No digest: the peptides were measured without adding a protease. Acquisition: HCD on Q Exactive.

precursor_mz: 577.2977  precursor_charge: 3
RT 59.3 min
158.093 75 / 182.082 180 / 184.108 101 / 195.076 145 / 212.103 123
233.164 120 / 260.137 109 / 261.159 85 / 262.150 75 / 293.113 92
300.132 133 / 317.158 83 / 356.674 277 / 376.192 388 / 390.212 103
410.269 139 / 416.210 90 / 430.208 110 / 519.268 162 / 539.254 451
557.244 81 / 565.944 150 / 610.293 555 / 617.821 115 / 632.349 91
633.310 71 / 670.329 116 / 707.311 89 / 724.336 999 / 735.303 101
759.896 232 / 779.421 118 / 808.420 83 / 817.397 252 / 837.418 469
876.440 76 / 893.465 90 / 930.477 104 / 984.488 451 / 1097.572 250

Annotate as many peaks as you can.
158.093 [y1-NH3], 184.108 [a2], 195.076 [b2-NH3], 212.103 [b2], 233.164 [LF-CO internal], 261.159 [LF internal], 262.150 [y2], 317.158 [b6(2+)], 376.192 [y3], 519.268 [PGNLH internal], 539.254 [y4], 610.293 [y5], 617.821 [y10(2+)], 632.349 [PGNLHL internal], 633.310 [b6], 707.311 [y6-NH3], 724.336 [y6], 759.896 [y13(2+)], 808.420 [y14(2+)], 837.418 [y7], 876.440 [b8-NH3], 893.465 [b8], 984.488 [y8], 1097.572 [y9]

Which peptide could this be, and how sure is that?
NPGNLHLFINAYNSR, 0.99